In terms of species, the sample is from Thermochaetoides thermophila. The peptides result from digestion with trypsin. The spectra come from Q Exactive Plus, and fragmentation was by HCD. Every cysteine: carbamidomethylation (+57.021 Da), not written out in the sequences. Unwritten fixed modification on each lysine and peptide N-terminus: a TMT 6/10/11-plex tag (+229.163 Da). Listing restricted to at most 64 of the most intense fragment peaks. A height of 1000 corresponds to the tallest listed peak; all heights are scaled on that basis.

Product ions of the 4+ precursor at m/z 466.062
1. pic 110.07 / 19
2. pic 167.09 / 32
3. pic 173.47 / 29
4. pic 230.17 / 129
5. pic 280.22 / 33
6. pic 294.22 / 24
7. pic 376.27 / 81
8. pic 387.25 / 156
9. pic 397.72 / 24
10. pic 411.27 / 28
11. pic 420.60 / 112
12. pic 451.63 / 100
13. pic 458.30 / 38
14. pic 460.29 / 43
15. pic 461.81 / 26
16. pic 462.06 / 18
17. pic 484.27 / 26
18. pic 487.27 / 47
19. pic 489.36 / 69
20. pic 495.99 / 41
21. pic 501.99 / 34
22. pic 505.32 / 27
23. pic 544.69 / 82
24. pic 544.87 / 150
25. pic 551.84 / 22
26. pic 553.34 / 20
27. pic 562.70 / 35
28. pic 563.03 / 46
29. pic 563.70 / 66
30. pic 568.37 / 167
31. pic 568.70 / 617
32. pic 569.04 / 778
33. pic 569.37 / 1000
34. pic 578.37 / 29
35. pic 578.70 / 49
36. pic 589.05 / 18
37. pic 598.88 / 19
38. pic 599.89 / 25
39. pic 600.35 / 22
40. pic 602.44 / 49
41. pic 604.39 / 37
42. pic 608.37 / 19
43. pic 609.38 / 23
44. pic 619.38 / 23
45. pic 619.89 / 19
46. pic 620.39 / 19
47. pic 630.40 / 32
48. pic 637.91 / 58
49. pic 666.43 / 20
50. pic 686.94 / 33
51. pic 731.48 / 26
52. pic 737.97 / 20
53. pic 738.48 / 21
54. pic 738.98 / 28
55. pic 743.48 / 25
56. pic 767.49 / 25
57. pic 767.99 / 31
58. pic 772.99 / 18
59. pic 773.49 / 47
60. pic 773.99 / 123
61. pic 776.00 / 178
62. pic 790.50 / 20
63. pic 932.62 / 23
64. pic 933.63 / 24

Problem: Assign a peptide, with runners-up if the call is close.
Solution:
1. KADKEIIK (almost certain)

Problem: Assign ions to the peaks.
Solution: whole tag at 230.17; b1++ at 294.22; y1 at 376.27; b3++ at 387.25; b5+++ at 420.60; b6+++ at 458.30; precursor-NH3++++ at 461.81; precursor-NH3++++ 13C at 462.06; y2 at 489.36; b7+++ at 495.99; y5++ at 544.87; y3 at 602.44; b5++ at 630.40; y7++ at 637.91; b6++ at 686.94; y4 at 731.48; b7++ at 743.48; b3 at 773.49

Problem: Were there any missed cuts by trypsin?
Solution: The enzyme failed to cut after K1 and K4, giving a count of 2.